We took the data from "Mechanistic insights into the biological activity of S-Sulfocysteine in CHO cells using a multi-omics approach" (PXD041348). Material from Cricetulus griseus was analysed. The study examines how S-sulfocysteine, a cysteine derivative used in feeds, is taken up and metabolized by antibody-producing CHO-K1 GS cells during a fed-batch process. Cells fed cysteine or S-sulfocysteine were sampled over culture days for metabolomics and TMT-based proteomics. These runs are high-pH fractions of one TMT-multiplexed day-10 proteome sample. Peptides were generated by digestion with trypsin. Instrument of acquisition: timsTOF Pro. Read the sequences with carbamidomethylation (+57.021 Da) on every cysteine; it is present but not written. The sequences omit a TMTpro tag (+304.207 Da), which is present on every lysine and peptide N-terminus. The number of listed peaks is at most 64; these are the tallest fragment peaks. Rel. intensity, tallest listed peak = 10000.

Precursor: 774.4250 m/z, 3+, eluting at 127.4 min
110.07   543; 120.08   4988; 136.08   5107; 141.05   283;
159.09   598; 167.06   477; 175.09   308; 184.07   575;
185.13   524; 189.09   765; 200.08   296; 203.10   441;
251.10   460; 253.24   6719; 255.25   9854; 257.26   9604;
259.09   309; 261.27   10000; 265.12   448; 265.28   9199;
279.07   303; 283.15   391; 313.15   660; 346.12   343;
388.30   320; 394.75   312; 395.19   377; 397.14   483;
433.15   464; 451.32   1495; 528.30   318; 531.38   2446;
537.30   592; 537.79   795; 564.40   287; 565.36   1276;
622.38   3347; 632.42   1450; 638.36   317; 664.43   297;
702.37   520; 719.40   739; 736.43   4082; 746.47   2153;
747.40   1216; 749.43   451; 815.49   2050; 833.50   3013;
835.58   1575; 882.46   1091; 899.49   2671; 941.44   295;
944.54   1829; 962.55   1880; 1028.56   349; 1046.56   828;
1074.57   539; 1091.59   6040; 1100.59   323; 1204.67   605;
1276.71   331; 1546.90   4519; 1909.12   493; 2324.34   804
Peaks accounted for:
y1: 451.32
y2: 565.36
y3: 622.38
y4: 736.43
y5: 899.49
y6: 1046.56
b2: 531.38
b3: 632.42
b4: 746.47
b5: 833.50
b6: 962.55
b7: 1091.59
b8: 1204.67
y4-NH3: 719.40
y5-NH3: 882.46
b5-H2O: 815.49
b6-H2O: 944.54
b7-NH3: 1074.57
EE internal: 259.09
imm(F): 120.08
imm(Y): 136.08
Proposed sequence: LITNSEEIAFYNGNK
Match confidence: 99%
Monoisotopic mass: 2320.2560 Da
Precursor mass error: -1.2 ppm
Matched intensity: 41%
Cleavages seen: 13 of 14
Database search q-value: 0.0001
Observed mass: 2320.253 Da